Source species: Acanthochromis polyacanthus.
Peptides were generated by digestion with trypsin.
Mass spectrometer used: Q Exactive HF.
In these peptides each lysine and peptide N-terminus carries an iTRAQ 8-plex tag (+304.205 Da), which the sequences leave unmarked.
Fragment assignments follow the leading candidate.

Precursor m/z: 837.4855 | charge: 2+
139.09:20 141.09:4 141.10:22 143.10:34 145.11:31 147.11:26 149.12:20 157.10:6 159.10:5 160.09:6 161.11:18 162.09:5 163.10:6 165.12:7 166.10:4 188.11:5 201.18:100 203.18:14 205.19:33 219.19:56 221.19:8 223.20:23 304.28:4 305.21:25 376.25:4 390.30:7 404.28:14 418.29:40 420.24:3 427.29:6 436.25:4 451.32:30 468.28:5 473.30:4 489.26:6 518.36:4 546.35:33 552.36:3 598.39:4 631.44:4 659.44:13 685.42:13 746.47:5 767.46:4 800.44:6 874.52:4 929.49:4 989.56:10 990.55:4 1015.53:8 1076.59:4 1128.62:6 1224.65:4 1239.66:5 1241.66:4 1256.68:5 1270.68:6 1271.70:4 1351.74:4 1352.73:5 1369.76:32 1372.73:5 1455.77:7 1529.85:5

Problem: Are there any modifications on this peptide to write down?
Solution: None.

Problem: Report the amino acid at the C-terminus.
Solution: K, that is, lysine.

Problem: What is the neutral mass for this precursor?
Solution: M = (m/z − 1.00728) × 2 = 1672.956 Da.

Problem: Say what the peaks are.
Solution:
ion	m/z
cleaved tag	305.21
a1	390.30
b1	418.29
y1	451.32
a2	518.36
b2	546.35
y2	598.39
a3	631.44
b3	659.44
y3	685.42
b4	746.47
y4	800.44
b5	874.52
b6	989.56
y6	1015.53
b7	1076.59
y7	1128.62
y8-NH3	1239.66
y8	1256.68

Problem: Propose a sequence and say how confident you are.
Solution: LQISQDSFK
Estimated confidence: 99%

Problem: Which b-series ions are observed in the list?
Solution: b1, b2, b3, b4, b5, b6 and b7.

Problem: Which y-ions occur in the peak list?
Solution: y1, y2, y3, y4, y6, y7 and y8.

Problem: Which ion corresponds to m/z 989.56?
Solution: m/z 989.56 represents b6, namely the first 6 residues (LQISQD), charge 1+.

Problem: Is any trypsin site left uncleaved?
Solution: Zero.